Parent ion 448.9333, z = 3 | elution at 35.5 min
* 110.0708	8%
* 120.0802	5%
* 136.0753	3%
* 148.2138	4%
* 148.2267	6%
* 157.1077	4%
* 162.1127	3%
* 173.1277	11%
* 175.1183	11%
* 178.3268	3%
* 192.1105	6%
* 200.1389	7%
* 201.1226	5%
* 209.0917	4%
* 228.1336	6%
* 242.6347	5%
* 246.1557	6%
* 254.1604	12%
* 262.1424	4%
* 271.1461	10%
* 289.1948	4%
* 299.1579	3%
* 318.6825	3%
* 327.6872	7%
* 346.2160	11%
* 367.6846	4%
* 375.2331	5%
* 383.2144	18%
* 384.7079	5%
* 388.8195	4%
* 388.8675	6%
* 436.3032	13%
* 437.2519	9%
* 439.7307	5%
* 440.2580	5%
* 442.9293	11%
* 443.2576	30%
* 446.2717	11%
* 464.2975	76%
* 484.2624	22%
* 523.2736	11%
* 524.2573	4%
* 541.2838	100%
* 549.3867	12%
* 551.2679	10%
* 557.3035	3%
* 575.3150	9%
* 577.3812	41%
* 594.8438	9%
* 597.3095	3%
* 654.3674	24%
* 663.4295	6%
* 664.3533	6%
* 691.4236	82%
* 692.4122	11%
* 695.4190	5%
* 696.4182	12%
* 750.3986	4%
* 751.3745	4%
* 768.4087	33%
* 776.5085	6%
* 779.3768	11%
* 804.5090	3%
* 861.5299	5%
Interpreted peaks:
| m/z | ion |
|---|---|
| 175.12 | y1 +R |
| 246.16 | y2 +A |
| 383.21 | y3 +H |
| 192.11 | y3++ |
| 484.26 | y4 +T |
| 242.63 | y4++ |
| 541.28 | y5 +G |
| 271.15 | y5++ |
| 654.37 | y6 +I |
| 327.69 | y6++ |
| 768.41 | y7 +N |
| 384.71 | y7++ |
| 594.84 | y11++ |
| 254.16 | b2 +RP |
| 464.30 | b4 +PL |
| 577.38 | b5 +I |
| 289.19 | b5++ |
| 691.42 | b6 +N |
| 346.22 | b6++ |
| 804.51 | b7 +I |
| 861.53 | b8 +G |
| 157.11 | y1-H2O |
| 523.27 | y5-H2O |
| 524.26 | y5-NH3 |
| 262.14 | y5-H2O++ |
| 318.68 | y6-H2O++ |
| 750.40 | y7-H2O |
| 436.30 | a4 |
| 549.39 | a5 |
| 663.43 | a6 |
| 776.51 | a7 |
| 442.93 | precursor-H2O+++ |
| 443.26 | precursor-NH3+++ |
| 200.14 | internal-IN-CO |
| 228.13 | internal-IN |
| 110.07 | Imm-H |
Candidates, best first:
  RPPLINIGTHAR	99%
Modifications: none | Molecular formula: C59H101N21O15 | Monoisotopic mass: 1343.7786 Da | Precursor error: -0.4 ppm | Share of listed intensity explained: 78% | Bonds covered: 10 of 11 | Precursor neutral mass: 1343.778 Da | Residues the ladder does not order: P3-L4

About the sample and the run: The study covers Yarrowia lipolytica and Rhodotorula toruloides. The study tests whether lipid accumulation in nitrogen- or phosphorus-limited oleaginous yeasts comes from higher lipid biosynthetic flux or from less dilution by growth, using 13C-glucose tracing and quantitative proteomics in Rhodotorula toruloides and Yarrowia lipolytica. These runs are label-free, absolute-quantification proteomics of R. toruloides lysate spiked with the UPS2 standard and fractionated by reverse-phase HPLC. The sample: strain: IFO0880; material: cells; method: label-free data-dependent acquisition, Orbitrap Fusion Lumos. The digestion used trypsin. For these spectra the fragmentation method was HCD.